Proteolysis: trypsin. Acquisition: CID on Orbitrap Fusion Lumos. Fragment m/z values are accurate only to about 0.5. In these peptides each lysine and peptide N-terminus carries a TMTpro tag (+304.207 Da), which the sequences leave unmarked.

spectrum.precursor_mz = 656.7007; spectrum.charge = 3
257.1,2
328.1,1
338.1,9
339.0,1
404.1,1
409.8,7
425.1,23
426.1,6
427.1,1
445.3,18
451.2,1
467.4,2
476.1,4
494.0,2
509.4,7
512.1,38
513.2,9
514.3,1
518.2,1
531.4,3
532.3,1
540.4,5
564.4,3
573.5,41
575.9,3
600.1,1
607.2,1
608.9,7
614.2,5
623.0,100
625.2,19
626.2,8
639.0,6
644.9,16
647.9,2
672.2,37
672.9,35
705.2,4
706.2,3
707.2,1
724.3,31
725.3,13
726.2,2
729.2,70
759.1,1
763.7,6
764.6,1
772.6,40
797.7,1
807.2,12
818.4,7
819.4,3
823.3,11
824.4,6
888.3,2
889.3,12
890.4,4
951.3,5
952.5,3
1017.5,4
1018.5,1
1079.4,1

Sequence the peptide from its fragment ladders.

Taking the precursor at m/z 656.7007 with its charge of 3+, we get a neutral mass of 1967.080 Da.

Series: y; read from: C-terminus; start: water plus a proton (19.018):
y2 338.1: +319.1 = a gap that may be R + Y (this step gives no order)
y3 425.1: +87.0 = S
y4 512.1: +87.0 = S
y5 625.2: +113.1 = L/I
y6 724.3: +99.1 = V
y7 823.3: +99.0 = V
y8 951.3: +128.0 = Q
The whole peptide (MH+) lies 1016.8 above the last y ion, matching a gap, left open

From a start of one proton (1.007), the b ions read from the N-terminal end:
b1 404.1: +403.1 = V with the terminal +304.21
b3 705.2: +301.1 = a gap that may be D + W (this step gives no order)
b4 818.4: +113.2 = L/I
b5 889.3: +70.9 = A
b6 1017.5: +128.2 = Q

These singly charged ions give only part of the sequence: V<301.1>LAQQVVLSS<319.1>. I and L are not distinguished.

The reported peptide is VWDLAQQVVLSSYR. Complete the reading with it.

301.1: WD, 301.106 by calculation
319.1: YR, 319.164 by calculation
The peptide's calculated mass is 1967.080 Da.

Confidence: 99%
Peak annotations: y2 = 338.1, b1 = 404.1, y3 = 425.1, y3 iso1 = 426.1, b5²⁺ = 445.3, y8²⁺ = 476.1, y4-H2O = 494.0, y4 = 512.1, y4 iso1 = 513.2, y9²⁺ = 540.4, b7²⁺ = 573.5, y10²⁺ = 575.9, b8²⁺ = 623.0, y5 = 625.2, y5 iso1 = 626.2, b9²⁺ = 672.2, b3 = 705.2, y6 = 724.3, y6 iso1 = 725.3, b10²⁺ = 729.2, b11²⁺ = 772.6, b12-H2O²⁺ or b12-NH3²⁺ = 807.2, b4 = 818.4, b4 iso1 = 819.4, y7 = 823.3, y7 iso1 = 824.4, b5 = 889.3, b5 iso1 = 890.4, y8 = 951.3, y8 iso1 = 952.5, b6 = 1017.5, b6 iso1 = 1018.5